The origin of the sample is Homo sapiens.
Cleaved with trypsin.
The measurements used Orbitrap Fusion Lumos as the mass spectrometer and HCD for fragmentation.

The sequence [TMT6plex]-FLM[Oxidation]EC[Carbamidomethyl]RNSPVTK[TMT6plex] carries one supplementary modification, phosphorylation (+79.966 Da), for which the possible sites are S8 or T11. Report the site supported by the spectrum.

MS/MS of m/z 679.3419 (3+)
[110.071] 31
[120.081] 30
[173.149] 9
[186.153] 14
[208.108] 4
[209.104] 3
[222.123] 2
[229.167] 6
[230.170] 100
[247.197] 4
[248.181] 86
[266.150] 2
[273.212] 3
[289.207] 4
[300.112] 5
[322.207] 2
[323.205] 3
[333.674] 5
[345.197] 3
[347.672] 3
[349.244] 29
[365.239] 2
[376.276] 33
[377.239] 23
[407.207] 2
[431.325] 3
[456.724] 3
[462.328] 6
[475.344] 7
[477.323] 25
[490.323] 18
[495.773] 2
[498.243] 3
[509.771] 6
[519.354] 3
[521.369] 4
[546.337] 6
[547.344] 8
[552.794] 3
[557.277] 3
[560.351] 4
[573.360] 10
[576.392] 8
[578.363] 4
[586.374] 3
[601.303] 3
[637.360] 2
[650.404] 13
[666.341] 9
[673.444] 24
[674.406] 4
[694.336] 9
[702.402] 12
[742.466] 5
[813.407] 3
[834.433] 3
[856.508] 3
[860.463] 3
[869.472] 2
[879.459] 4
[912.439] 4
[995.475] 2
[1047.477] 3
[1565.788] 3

The modification is assigned to S8: [TMT6plex]-FLM[Oxidation]EC[Carbamidomethyl]RNS[Phospho]PVTK[TMT6plex]. The site that agrees with y2 at 477.323, y3 at 576.392 and y4 at 673.444 is S8 and not T11.

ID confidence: 99%
Annotation:
376.276,y1
477.323,y2
576.392,y3
673.444,y4
377.239,b1
490.323,b2
637.360,b3
742.466,y5-H3PO4
856.508,y6-H3PO4
573.360,b3-CH4SO
702.402,b4-CH4SO
349.244,a1
462.328,a2
120.081,imm F
230.170,cleaved tag